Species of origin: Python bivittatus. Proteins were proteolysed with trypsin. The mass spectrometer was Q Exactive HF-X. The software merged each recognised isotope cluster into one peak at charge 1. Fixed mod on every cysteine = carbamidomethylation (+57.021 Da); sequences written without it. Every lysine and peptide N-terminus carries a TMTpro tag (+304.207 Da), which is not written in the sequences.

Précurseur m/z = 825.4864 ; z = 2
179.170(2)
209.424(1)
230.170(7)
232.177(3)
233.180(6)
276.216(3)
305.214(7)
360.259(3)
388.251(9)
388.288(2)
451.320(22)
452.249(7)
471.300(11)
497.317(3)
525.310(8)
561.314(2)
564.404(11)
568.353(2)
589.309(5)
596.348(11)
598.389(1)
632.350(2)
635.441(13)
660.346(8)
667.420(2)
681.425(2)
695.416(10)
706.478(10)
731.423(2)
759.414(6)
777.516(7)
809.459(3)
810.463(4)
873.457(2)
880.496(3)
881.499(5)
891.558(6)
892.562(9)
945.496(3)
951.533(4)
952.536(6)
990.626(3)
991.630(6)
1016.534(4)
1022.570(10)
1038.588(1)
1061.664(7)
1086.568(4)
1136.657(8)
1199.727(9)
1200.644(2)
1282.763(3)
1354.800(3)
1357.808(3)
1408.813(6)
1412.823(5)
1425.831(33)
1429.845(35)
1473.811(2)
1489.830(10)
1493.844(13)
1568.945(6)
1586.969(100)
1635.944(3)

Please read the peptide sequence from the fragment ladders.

For precursor m/z 825.4864 and charge 2+: neutral mass 1648.958 Da.

y ladder, read from the C-terminal end, beginning with water plus a proton (19.018):
y1 451.320: +432.302 = K(+304.21)
y2 564.404: +113.084 = L/I
y3 635.441: +71.037 = A
y4 706.478: +71.037 = A
y5 777.516: +71.038 = A
y6 891.558: +114.042 = N
y7 990.626: +99.068 = V
y8 1061.664: +71.038 = A
Last y -> MH+ (whole peptide): 588.30 = tentatively H + M(+15.99), after taking off the terminal +304.21, order unknown

b series, read from the N-terminus, starting from a proton (1.007):
b1 452.249: +451.242 = M(+15.99) with the terminal +304.21
b2 589.309: +137.060 = H
b3 660.346: +71.037 = A
b4 759.414: +99.068 = V
b5 873.457: +114.043 = N
b(n) 1086.568: +213.111 = tentatively G + R, or N + V, order unknown
Step from the final b ion to the whole peptide (MH+ - H2O): 545.39 = tentatively K(+304.21) + L/I, order unknown

The match is the peptide M(+15.99)HAVNAAALK. Its calculated mass is 1648.958 Da. Caveat: nothing in these steps tells L from I.

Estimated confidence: 0.99
Interpreted peaks: 451.320 y1 | 564.404 y2 | 635.441 y3 | 706.478 y4 | 777.516 y5 | 891.558 y6 | 990.626 y7 | 1061.664 y8 | 452.249 b1 | 589.309 b2 | 660.346 b3 | 759.414 b4 | 873.457 b5 | 1086.568 b8 | 525.310 b2-CH4SO | 596.348 b3-CH4SO | 695.416 b4-CH4SO | 809.459 b5-CH4SO | 880.496 b6-CH4SO | 951.533 b7-CH4SO | 1022.570 b8-CH4SO | 561.314 a2 | 632.350 a3 | 731.423 a4 | 305.214 tag ion